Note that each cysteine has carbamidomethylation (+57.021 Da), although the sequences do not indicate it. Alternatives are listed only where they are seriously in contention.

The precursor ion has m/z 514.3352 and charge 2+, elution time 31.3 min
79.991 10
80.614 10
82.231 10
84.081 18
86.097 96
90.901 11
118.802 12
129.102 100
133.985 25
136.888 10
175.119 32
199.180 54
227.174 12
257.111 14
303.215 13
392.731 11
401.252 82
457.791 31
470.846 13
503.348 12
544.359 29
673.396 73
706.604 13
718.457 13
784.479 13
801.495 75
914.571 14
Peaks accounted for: 175.119 y1 +R, 303.215 y2 +K, 544.359 y4 +QI, 673.396 y5 +E, 801.495 y6 +K, 401.252 y6++, 914.571 y7 +L, 457.791 y7++, 227.174 b2 +LL, 784.479 y6-NH3, 392.731 y6-NH3++, 199.180 a2, 84.081 K-NH3 immonium, 86.097 L/I immonium
Rank 1: LLKEQIKR
Reliability: 99%
Other possibilities: n/a
Modifications: none
Chemical formula: C46H86N14O12
Calculated monoisotopic mass: 1026.6550 Da
Bonds covered: 6 of 7
Order not shown by the fragments: Q5-I6

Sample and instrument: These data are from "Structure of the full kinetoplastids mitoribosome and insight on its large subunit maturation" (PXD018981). Species in the dataset: Leishmania tarentolae and Trypanosoma cruzi cruzi. The proteins were cleaved with trypsin. These spectra were measured on Q Exactive.